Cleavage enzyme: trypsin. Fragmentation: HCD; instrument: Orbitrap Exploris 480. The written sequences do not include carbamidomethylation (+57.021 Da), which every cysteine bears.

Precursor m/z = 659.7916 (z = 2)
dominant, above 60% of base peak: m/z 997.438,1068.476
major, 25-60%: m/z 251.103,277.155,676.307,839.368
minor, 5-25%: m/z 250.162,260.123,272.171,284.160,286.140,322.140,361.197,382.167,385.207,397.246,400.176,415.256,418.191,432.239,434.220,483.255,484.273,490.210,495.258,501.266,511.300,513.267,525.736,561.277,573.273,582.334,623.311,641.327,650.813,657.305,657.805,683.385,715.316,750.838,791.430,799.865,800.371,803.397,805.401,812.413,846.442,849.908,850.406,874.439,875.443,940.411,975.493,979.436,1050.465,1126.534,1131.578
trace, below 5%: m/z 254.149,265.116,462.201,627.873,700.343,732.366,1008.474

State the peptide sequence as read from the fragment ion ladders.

Precursor at m/z 659.7916 and 2+, hence neutral mass 1317.569 Da.

y ions read from the C-terminal end; the starting point is water plus a proton (19.018):
y2 361.197: +342.179 = a gap that could be R + W
y3 432.239: +71.042 = A
y4 561.277: +129.038 = E
y5 676.307: +115.030 = D
y6 839.368: +163.061 = Y
y7 940.411: +101.043 = T
y8 997.438: +57.027 = G
y9 1068.476: +71.038 = A
Last y ion to whole peptide (MH+): 250.10 = a gap that could be S + Y

Starting from a proton (1.007), the b series reads from the N-terminus:
b2 251.103: +250.096 = a gap that could be S + Y
b3 322.140: +71.037 = A

That gives (250.096 Da)AGTYDEA(342.179 Da); these steps do not settle the rest.

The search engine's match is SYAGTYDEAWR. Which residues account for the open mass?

SY weighs 250.095, for the gap of 250.096.
WR weighs 342.180, for the gap of 342.179.
Total: 1317.563 Da calculated, 1317.569 Da from the precursor.

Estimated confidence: very strong
Peak labels: 1068.476 y9, 997.438 y8, 251.103 b2, 839.368 y6, 676.307 y5, 561.277 y4, 940.411 y7, 1050.465 y9-H2O, 322.140 b3, 432.239 y3, 525.736 y9-H2O^2, 979.436 y8-H2O, 361.197 y2, 265.116 TY internal, 462.201 b5-H2O